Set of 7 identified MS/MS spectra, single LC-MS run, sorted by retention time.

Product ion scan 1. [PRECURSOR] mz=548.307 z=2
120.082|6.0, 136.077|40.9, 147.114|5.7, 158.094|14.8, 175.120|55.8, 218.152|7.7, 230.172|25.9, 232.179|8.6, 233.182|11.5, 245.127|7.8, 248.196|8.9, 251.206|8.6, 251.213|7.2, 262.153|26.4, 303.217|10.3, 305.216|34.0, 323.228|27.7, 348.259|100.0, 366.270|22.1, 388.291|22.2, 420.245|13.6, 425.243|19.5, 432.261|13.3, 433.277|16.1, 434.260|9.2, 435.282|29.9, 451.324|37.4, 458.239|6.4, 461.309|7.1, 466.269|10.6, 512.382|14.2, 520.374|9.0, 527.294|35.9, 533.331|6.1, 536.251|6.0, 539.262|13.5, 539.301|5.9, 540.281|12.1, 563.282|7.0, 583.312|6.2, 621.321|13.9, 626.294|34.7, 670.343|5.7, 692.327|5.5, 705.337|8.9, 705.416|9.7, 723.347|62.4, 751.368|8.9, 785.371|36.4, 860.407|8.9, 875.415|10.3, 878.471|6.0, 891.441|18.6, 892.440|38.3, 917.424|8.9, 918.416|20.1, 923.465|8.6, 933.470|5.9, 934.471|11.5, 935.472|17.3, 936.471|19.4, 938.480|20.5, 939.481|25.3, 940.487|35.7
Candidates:
* [TMTpro]-VETAESR, good
Molecular formula: C39[13C]7H79N11[15N]2O17
Share of listed intensity explained: 15%
Matched peaks:
- 175.120: y1 +R
- 262.153: y2 +S
- 563.282: y5 +TAE
- 692.327: y6 +E
- 533.331: b2 +[TMTpro]-VE
- 705.416: b4 +TA
- 158.094: y1-NH3
- 245.127: y2-NH3
- 539.301: precursor-H2O++
- 305.216: intact tag
Probably co-isolated: [TMTpro]-DYSDHPSGGSYR (3+, m/z 548.93): y5 539.262, b2 583.312, y6 626.294, b3 670.343, y7 723.347, b4 785.371, y8 860.407

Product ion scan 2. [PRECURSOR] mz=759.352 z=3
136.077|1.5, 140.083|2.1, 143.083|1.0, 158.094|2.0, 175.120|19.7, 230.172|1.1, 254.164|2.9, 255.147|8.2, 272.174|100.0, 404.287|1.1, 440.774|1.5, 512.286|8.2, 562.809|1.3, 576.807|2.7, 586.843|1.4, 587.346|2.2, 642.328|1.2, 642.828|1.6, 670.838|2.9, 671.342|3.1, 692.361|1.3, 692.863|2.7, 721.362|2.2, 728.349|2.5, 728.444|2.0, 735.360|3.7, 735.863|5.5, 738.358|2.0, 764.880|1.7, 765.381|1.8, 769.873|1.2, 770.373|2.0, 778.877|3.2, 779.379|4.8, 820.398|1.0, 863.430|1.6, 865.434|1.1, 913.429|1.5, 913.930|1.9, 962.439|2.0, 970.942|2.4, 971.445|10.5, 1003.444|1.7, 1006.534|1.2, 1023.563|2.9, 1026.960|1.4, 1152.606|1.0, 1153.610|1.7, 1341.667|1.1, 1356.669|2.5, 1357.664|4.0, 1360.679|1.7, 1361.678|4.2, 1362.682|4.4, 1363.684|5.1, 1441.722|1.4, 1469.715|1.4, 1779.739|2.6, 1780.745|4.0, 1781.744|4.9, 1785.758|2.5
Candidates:
* [TMTpro]-VRGQYDEMGESM[Oxidation]ADDPR, firm
Molecular formula: C86[13C]7H147N25[15N]2O35S2
Share of listed intensity explained: 68%
Matched peaks:
- 175.120: y1 +R
- 272.174: y2 +P
- 404.287: b1 +[TMTpro]-V
- 1023.563: b6
- 512.286: b6++
- 1152.606: b7 +E
- 576.807: b7++
- 642.328: b8++ +M
- 670.838: b9++ +G
- 1469.715: b10 +E
- 735.360: b10++
- 778.877: b11++ +S
- 158.094: y1-NH3
- 254.164: y2-H2O
- 255.147: y2-NH3
- 728.444: b4-NH3
- 1006.534: b6-NH3
- 769.873: b11-H2O++
- 1441.722: a10
- 136.077: Y immonium
- 642.828: b8++ 13C
- 671.342: b9++ 13C
- 735.863: b10++ 13C
- 770.373: b11-H2O++ 13C
- 779.379: b11++ 13C

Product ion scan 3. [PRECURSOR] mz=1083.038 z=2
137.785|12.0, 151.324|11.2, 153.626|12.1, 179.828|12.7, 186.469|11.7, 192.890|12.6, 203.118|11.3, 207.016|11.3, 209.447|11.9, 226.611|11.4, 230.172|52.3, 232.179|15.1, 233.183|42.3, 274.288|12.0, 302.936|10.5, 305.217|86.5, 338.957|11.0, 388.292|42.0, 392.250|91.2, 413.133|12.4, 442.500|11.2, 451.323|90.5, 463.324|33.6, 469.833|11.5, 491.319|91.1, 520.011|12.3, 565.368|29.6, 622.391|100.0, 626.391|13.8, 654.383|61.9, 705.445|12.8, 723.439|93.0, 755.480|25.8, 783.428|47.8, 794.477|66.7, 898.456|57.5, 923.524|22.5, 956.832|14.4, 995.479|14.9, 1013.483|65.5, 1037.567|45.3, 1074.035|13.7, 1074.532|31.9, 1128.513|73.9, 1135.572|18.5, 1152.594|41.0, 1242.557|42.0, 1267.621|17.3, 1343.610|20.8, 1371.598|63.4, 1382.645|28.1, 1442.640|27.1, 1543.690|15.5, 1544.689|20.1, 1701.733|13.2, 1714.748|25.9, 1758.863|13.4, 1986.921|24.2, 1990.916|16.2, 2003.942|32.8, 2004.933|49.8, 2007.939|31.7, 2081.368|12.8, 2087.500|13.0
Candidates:
* [TMTpro]-SVYEDDDNEATGNK[TMTpro], firm
Molecular formula: C78[13C]14H143N19[15N]4O36
Share of listed intensity explained: 70%
Matched peaks:
- 451.323: y1 +K[TMTpro]
- 565.368: y2 +N
- 622.391: y3 +G
- 723.439: y4 +T
- 794.477: y5 +A
- 923.524: y6 +E
- 1037.567: y7 +N
- 1152.594: y8 +D
- 1267.621: y9 +D
- 1382.645: y10 +D
- 392.250: b1 +[TMTpro]-S
- 491.319: b2 +V
- 654.383: b3 +Y
- 783.428: b4 +E
- 898.456: b5 +D
- 1013.483: b6 +D
- 1128.513: b7 +D
- 1242.557: b8 +N
- 1371.598: b9 +E
- 1442.640: b10 +A
- 1543.690: b11 +T
- 1714.748: b13 +GN
- 1135.572: y8-NH3
- 995.479: b6-H2O
- 463.324: a2
- 626.391: a3
- 1343.610: a9
- 1074.035: precursor-H2O++
- 1074.532: precursor-NH3++
- 305.217: intact tag
- 1544.689: b11 13C

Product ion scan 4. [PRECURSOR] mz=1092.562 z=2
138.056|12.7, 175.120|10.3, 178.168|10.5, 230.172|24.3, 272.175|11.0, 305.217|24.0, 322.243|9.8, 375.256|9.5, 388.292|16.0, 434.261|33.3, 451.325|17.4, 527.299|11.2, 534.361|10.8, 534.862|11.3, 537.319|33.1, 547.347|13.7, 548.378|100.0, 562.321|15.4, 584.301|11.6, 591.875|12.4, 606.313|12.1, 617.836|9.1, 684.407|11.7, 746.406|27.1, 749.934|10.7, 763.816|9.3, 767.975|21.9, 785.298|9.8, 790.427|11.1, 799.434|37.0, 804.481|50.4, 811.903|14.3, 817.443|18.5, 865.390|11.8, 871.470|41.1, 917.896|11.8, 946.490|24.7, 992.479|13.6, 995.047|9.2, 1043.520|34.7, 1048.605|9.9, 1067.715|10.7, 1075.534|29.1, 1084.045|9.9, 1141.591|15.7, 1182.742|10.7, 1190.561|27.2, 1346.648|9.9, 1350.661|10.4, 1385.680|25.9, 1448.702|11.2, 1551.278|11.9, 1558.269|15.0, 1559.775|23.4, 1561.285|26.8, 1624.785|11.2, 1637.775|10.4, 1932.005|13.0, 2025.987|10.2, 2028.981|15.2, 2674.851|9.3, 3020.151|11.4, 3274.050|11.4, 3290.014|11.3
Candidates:
* [TMTpro]-EIHDVAGDGDSLGSPGPTR, good
Molecular formula: C85[13C]7H147N25[15N]2O34
Share of listed intensity explained: 24%
Matched peaks:
- 175.120: y1 +R
- 527.299: y5
- 871.470: y9
- 1043.520: y11 +GD
- 1385.680: y15
- 1637.775: y17 +HD
- 434.261: b1 +[TMTpro]-E
- 547.347: b2 +I
- 684.407: b3 +H
- 799.434: b4 +D
- 1141.591: b8
- 1084.045: precursor-NH3++
- 305.217: intact tag

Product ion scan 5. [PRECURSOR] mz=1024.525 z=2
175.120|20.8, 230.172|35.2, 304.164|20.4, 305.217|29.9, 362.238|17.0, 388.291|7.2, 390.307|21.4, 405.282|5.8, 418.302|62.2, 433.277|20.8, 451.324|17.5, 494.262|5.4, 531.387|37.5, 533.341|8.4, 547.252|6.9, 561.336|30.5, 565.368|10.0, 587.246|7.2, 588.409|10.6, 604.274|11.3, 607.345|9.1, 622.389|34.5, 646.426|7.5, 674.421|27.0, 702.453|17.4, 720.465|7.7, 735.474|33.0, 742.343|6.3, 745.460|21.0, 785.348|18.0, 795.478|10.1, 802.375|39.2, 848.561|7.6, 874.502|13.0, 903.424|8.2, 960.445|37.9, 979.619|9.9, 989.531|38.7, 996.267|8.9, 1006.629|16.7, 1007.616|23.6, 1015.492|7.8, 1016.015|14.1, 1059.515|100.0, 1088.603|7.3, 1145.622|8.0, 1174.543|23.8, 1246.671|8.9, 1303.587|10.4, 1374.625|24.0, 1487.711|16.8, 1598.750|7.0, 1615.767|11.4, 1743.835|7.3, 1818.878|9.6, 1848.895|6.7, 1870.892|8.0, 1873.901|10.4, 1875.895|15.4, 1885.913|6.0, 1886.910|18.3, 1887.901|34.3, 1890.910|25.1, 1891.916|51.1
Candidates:
* [TMTpro]-GAQLAEDVGTPTGGGEER, firm
Molecular formula: C78[13C]7H139N23[15N]2O33
Share of listed intensity explained: 51%
Matched peaks:
- 175.120: y1 +R
- 304.164: y2 +E
- 547.252: y5 +GGE
- 604.274: y6 +G
- 802.375: y8 +PT
- 903.424: y9 +T
- 960.445: y10 +G
- 1059.515: y11 +V
- 1174.543: y12 +D
- 1303.587: y13 +E
- 1374.625: y14 +A
- 1487.711: y15 +L
- 1615.767: y16 +Q
- 362.238: b1 +[TMTpro]-G
- 433.277: b2 +A
- 561.336: b3 +Q
- 674.421: b4 +L
- 745.460: b5 +A
- 874.502: b6 +E
- 989.531: b7 +D
- 1088.603: b8 +V
- 1145.622: b9 +G
- 1246.671: b10 +T
- 587.246: y6-NH3
- 785.348: y8-NH3
- 1598.750: y16-NH3
- 405.282: a2
- 533.341: a3
- 646.426: a4
- 1016.015: precursor-NH3++
- 305.217: intact tag

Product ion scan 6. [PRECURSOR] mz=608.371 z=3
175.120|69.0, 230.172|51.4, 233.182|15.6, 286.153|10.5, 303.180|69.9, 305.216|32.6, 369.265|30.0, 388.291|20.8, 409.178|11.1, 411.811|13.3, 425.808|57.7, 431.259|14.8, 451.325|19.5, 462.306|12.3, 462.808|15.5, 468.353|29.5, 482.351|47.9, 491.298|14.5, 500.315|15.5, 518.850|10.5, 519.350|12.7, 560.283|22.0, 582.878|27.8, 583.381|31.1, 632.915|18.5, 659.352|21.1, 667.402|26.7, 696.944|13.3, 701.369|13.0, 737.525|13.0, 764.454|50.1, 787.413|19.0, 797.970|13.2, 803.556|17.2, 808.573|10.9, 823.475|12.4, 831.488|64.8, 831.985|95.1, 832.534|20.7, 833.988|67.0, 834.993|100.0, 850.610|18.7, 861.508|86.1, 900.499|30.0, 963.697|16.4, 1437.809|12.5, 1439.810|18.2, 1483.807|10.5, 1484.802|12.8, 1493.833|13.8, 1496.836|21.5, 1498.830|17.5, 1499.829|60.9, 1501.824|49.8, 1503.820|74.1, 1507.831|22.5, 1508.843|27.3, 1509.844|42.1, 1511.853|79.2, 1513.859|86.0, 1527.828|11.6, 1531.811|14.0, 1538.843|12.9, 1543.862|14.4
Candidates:
* [TMTpro]-WK[TMTpro]LQVQEQR, firm
Molecular formula: C70[13C]14H137N19[15N]4O21
Share of listed intensity explained: 19%
Matched peaks:
- 175.120: y1 +R
- 303.180: y2 +Q
- 560.283: y4 +QE
- 659.352: y5 +V
- 787.413: y6 +Q
- 900.499: y7 +L
- 491.298: b1 +[TMTpro]-W
- 462.306: b2++ +K[TMTpro]
- 518.850: b3++ +L
- 582.878: b4++ +Q
- 286.153: y2-NH3
- 305.216: intact tag
- 519.350: b3++ 13C
- 583.381: b4++ 13C
Probably co-isolated: [TMTpro]-K[TMTpro]LLPPSEK[TMTpro] (3+, m/z 608.74): y1 451.325, y3 667.402, y4 764.454, b2 850.610, y5 861.508, b3 963.697

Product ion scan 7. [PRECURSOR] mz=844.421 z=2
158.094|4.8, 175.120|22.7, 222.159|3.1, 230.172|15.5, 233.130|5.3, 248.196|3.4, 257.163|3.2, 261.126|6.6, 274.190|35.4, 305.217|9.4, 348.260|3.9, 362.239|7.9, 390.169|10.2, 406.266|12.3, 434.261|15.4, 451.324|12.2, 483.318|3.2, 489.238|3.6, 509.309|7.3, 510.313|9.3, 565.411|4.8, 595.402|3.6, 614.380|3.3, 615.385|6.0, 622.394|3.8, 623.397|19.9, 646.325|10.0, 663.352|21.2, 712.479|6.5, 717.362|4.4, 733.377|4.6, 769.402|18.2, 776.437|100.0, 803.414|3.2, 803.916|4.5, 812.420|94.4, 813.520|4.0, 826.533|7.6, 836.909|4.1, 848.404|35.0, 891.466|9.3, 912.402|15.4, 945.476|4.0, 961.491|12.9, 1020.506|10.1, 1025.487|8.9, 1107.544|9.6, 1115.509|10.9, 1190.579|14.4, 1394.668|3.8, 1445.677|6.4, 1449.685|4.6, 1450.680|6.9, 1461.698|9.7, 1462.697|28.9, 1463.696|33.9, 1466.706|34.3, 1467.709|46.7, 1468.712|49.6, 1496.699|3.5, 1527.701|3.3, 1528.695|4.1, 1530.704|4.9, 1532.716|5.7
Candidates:
* [TMTpro]-EM[Oxidation]SEDLPYEVR, firm
Molecular formula: C66[13C]7H115N15[15N]2O26S
Share of listed intensity explained: 52%
Matched peaks:
- 175.120: y1 +R
- 274.190: y2 +V
- 663.352: y5 +PYE
- 776.437: y6 +L
- 891.466: y7 +D
- 1020.506: y8 +E
- 1107.544: y9 +S
- 434.261: b1 +[TMTpro]-E
- 912.402: b5
- 1025.487: b6 +L
- 158.094: y1-NH3
- 257.163: y2-NH3
- 646.325: y5-NH3
- 1190.579: y10-CH4SO
- 733.377: b4-CH4SO
- 848.404: b5-CH4SO
- 961.491: b6-CH4SO
- 406.266: a1
- 812.420: precursor-CH4SO++
- 390.169: int. PYE
- 489.238: int. DLPY
- 305.217: intact tag

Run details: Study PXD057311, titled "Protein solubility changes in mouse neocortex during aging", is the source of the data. The sample was sourced from Mus musculus. The study examines how protein solubility changes in mouse neocortex during aging, profiling the insoluble proteome (insolubilome) as a readout of proteostasis. Neocortex tissue fractions from mice of different ages were labelled with 18-plex TMT, pooled and fractionated, so every run contains all conditions. Sample conditions: run type: fraction series; material: neocortex; fraction: basic pH fraction 30. The protease here was trypsin. Fragmentation: HCD; instrument: Orbitrap Exploris 480.